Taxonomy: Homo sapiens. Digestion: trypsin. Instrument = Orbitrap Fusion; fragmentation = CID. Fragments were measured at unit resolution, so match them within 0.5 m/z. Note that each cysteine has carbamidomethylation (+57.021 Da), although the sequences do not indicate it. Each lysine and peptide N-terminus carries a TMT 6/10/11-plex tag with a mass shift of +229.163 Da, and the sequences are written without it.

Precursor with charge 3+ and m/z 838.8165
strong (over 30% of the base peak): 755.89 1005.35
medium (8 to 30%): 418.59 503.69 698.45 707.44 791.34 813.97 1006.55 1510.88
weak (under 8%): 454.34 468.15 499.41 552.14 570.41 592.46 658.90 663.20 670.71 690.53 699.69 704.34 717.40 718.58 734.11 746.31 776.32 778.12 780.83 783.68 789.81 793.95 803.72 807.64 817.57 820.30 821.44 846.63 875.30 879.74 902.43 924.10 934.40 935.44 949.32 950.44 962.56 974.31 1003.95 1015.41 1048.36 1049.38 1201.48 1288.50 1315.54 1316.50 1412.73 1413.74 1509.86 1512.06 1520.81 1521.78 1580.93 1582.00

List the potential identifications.
AVVAQHVAPPPGIVEIDSEK [very strong]

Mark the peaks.
592.46 y3, 707.44 y4, 820.30 y5, 1412.73 y11, 1509.86 y12, 755.89 y12++, 1580.93 y13, 791.34 y13++, 570.41 b4, 698.45 b5, 418.59 b6++, 934.40 b7, 503.69 b8++, 734.11 b13++, 783.68 b14++, 1005.35 b18++ or b8, 821.44 y5 M+1, 935.44 b7 M+1, 1510.88 y12 M+1, 1582.00 y13 M+1